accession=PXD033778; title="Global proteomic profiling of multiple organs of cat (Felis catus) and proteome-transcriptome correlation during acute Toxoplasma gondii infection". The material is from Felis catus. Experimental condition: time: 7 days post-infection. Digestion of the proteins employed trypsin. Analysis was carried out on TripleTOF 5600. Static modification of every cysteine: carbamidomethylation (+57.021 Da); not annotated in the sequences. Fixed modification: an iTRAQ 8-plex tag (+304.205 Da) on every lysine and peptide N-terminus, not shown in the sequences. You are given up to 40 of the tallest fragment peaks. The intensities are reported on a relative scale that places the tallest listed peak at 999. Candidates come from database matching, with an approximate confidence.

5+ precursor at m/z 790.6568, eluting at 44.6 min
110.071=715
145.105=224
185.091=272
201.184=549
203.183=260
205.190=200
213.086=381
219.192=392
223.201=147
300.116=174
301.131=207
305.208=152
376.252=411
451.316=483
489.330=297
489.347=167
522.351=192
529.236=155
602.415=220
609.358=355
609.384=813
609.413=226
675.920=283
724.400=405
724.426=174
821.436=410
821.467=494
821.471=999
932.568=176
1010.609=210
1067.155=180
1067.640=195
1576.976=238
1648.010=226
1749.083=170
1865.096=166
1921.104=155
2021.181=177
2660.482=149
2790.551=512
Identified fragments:
mz,ion
451.316,y1 +K
522.351,y2 +A
609.384,y3 +S
724.426,y4 +D
821.467,y5 +P
376.252,b1 +A
489.330,b2 +I
602.415,b3 +I
675.920,b7^2
1576.976,b9 +IL
1648.010,b10 +A
1749.083,b11 +T
2660.482,b19
300.116,PDS internal
529.236,HYID internal
110.071,H immonium
Candidates:
* AIISNKDILATNGVIHYIDELLIPDSAK (confidence 90%)
Share of listed intensity explained: 42%
Backbone bonds with an ion: 13 of 27
Precursor neutral mass: 3948.248 Da
Order not shown by the fragments: S4-D7, N12-D19, E20-I23